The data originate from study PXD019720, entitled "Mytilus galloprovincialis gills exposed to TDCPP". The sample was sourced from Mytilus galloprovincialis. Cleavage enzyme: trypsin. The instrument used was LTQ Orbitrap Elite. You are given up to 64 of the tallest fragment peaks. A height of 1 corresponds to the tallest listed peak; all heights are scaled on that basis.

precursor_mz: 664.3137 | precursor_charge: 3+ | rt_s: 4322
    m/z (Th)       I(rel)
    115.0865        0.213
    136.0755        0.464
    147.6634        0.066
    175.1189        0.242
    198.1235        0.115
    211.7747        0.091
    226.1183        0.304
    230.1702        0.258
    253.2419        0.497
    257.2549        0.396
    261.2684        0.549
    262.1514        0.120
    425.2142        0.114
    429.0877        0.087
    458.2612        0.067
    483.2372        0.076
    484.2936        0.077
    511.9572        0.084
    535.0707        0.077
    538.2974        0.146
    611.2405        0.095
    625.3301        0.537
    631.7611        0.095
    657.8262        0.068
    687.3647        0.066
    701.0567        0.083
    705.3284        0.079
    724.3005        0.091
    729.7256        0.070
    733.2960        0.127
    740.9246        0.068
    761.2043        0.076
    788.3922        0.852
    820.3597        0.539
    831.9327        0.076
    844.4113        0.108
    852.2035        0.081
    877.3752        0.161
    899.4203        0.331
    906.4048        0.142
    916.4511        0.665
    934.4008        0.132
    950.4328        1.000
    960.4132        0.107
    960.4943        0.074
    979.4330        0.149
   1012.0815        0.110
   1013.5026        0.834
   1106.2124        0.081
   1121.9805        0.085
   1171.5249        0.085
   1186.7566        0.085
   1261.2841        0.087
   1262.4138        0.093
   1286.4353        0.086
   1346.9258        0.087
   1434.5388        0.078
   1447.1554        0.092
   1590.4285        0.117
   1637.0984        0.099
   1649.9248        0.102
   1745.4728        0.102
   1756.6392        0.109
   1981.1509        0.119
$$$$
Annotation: 175.1189 [y1 +R], 262.1514 [y2 +S], 425.2142 [y3 +Y], 538.2974 [y4 +L], 625.3301 [y5 +S], 788.3922 [y6 +Y], 916.4511 [y7 +Q], 1013.5026 [y8 +P], 705.3284 [b6], 820.3597 [b7 +D], 877.3752 [b8 +G], 899.4203 [y7-NH3], 960.4132 [b9-H2O], 198.1235 [internal-PQ-CO], 226.1183 [internal-PQ], 136.0755 [immonium Y]
Putative peptide: VYRDGNDGTPQYSLYSR [very strong]
Formula: C86H127N25O30 | Theoretical neutral mass: 1989.9181 Da | Intensity explained: 45% | Source protein: Outer dense fiber protein 3 (MGAL_10B080979, A0A8B6DGA0) | Location: 71-87 | Taxon: Mytilus galloprovincialis | Neutral mass: 1989.919 Da | Residues the ladder does not order: V1-N6